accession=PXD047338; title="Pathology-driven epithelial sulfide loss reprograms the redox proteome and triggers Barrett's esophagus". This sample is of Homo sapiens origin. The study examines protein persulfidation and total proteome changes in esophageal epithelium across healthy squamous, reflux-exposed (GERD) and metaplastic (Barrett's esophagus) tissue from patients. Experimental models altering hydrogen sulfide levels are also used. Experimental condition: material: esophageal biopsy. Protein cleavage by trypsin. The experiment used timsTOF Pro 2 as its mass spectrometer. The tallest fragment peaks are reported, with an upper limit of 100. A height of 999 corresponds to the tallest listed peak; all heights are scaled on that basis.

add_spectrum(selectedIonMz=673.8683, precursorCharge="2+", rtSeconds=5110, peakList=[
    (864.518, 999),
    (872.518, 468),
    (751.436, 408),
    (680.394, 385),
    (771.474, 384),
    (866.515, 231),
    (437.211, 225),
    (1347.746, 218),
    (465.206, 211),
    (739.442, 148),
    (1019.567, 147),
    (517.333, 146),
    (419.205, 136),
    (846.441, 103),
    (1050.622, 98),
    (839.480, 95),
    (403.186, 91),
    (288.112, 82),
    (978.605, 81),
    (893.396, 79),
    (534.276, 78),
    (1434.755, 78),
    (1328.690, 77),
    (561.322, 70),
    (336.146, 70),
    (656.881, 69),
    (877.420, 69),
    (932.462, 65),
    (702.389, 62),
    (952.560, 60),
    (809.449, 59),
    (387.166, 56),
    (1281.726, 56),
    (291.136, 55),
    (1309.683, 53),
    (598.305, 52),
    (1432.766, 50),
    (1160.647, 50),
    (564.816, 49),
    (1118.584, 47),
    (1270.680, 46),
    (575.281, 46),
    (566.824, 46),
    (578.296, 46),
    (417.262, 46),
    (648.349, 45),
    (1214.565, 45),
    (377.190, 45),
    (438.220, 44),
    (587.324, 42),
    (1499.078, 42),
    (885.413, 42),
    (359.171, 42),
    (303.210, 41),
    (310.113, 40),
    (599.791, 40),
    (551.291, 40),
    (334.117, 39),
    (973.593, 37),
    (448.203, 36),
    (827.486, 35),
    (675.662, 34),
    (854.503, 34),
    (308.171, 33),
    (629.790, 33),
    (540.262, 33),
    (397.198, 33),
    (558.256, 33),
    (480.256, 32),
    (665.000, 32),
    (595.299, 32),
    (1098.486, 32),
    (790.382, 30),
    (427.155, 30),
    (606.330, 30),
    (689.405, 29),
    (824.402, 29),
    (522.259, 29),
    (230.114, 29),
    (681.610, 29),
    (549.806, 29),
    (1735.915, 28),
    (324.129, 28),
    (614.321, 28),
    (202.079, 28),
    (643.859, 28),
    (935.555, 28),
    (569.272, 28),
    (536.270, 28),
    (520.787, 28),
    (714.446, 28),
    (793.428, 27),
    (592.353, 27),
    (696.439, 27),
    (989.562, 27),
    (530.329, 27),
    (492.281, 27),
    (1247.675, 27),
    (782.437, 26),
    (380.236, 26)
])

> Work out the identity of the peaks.
530.33,y4+
714.45,y6+ +AL
771.47,y7+ +G
872.52,y8+ +T
1019.57,y9+ +M(ox)
566.82,y10++ +L
1247.68,y11+ +D
696.44,y6-H2O+
854.50,y8-H2O+
558.26,b5-H2O+

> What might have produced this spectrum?
VDLM(ox)TGALILER
Est. probability: 0.99

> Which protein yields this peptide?
Protocadherin Fat 2 (FAT2, Q9NYQ8), residues 974 to 985.

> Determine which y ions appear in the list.
y4, y6, y7, y8, y9, y10 and y11.

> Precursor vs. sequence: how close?
With a calculated m/z of 673.8710, the error comes to -4.1 ppm.